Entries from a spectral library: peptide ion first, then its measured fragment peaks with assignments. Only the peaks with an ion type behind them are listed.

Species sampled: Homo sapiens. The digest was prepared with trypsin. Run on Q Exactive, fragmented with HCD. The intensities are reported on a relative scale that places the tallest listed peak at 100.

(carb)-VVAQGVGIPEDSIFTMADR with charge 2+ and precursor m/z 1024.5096
1281.571   100.00 "y11"; 498.263   34.38 "b5"; 1451.675   29.20 "y13"; 242.148   26.42 "b2"; 313.185   22.11 "b3"
940.451   12.87 "y8"; 1607.765   10.95 "y15"; 654.353   9.78 "b7"; 597.331   9.74 "b6"; 299.170   8.22 "int VAQ"
441.243   7.76 "b4"; 143.081   7.01 "b1"; 175.118   6.89 "y1"; 356.191   5.94 "int VAQG"; 1394.654   5.54 "y12"
257.123   5.32 "int AQG"; 740.334   4.97 "y6"; 342.175   4.64 "int QGVG"; 1550.743   3.90 "y14"; 1055.477   3.52 "y9"
593.266   3.50 "y5"; 1263.558   3.11 "y11-H2O"; 361.181   3.05 "y3"; 200.102   2.87 "int AQ"; 171.112   2.55 "int VA"
481.234   2.33 "b5-NH3"; 285.154   2.31 "int QGV"; 569.340   1.97 "a6"; 342.128   1.92 "int PED"; 492.217   1.86 "y4"
429.160   1.65 "int PEDS"; 1184.519   1.60 "y10"; 1718.783   1.46 "y16-NH3"; 641.292   1.41 "y11²⁺"; 424.216   1.39 "b4-NH3"
186.086   1.39 "int QG"; 636.345   1.35 "b7-H2O"; 290.145   1.25 "y2"; 853.424   1.20 "y7"; 689.312   1.17 "y12-NH3²⁺"
Conf.: very likely

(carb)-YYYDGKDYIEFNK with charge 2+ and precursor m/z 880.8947
136.075   100.00 "Y immonium"; 207.075   43.07 "b1"; 299.137   37.06 "int YY-CO"; 179.080   34.96 "a1"; 129.101   32.40 "y1-H2O"
261.153   29.54 "y2"; 408.222   26.54 "y3"; 537.264   23.39 "y4"; 370.138   22.17 "b2"; 1228.578   20.12 "y10"
1391.626   16.83 "y11"; 327.132   16.03 "int YY"; 928.441   12.66 "y7"; 1113.542   12.43 "y9"; 244.127   11.46 "y2-NH3"
147.112   11.18 "y1"; 696.324   10.86 "y11²⁺"; 650.350   10.18 "y5"; 742.300   8.72 "b11-NH3²⁺"; 557.280   8.20 "y9²⁺"
813.407   8.11 "y6"; 442.157   7.93 "int YYD"; 130.085   7.92 "y1-NH3"; 777.857   7.40 "y12²⁺"; 279.095   6.62 "int YD"
186.122   6.28 "int GK"; 301.148   6.24 "int DGK"; 615.295   6.10 "y10²⁺ M+1"; 614.793   6.03 "y10²⁺"; 1211.563   5.66 "y10-NH3"
519.254   4.78 "y4-H2O"; 464.214   4.74 "int YDGK"; 416.175   3.39 "int DGKD"; 521.224   3.12 "int DYIE"; 1374.631   2.95 "y11-NH3"
1056.515   2.83 "y8"; 392.182   2.76 "int DYI"; 948.364   2.62 "b7"
Conf.: very likely